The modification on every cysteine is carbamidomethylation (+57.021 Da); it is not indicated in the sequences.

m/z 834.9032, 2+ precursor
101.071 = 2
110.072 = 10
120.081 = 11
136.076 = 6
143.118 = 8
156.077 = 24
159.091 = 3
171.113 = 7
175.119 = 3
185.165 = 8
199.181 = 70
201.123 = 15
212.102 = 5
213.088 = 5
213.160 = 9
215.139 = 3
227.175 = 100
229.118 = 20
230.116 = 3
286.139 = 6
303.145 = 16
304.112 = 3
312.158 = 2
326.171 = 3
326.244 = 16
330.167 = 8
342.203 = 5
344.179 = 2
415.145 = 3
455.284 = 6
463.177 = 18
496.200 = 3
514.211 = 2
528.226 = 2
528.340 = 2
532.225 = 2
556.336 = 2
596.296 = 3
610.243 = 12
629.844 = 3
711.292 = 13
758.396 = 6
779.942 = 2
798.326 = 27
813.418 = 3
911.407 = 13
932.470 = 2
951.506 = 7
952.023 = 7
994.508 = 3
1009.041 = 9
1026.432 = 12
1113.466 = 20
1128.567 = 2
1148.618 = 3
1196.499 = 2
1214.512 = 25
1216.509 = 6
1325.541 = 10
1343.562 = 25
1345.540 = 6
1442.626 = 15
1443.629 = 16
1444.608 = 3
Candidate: LLVETSDLSTFCFH
Probability: 0.99
Could also be: none close
Formula: C75H113N17O24S
Error: +3.2 ppm
Share of listed intensity explained: 81%
Protein's organism: Homo sapiens
Neutral mass: 1667.792 Da
Annotated peaks:
110.072 → imm H
120.081 → imm F
156.077 → y1
185.165 → int. LV-CO
199.181 → a2
201.123 → int. LS
213.160 → int. LV
227.175 → b2
229.118 → int. VE
303.145 → y2
304.112 → int. TSD
312.158 → int. VET-H2O
326.244 → b3
330.167 → int. VET
342.203 → int. LVE
455.284 → b4
463.177 → y3
528.340 → a5
556.336 → b5
610.243 → y4
711.292 → y5
758.396 → b7
798.326 → y6
911.407 → y7
1026.432 → y8
1113.466 → y9
1196.499 → y10-H2O
1214.512 → y10
1325.541 → y11-H2O
1343.562 → y11
1442.626 → y12
1443.629 → y12 13C

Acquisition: Taxon: Homo sapiens. The sample: material: formalin-fixed paraffin-embedded tumor tissue; clinical group: diffuse large B-cell lymphoma; mixed: patient tumor and super-SILAC cell line standard; extract: tryptic peptides, strong anion exchange fractionation. The technique used to fragment the peptides was HCD.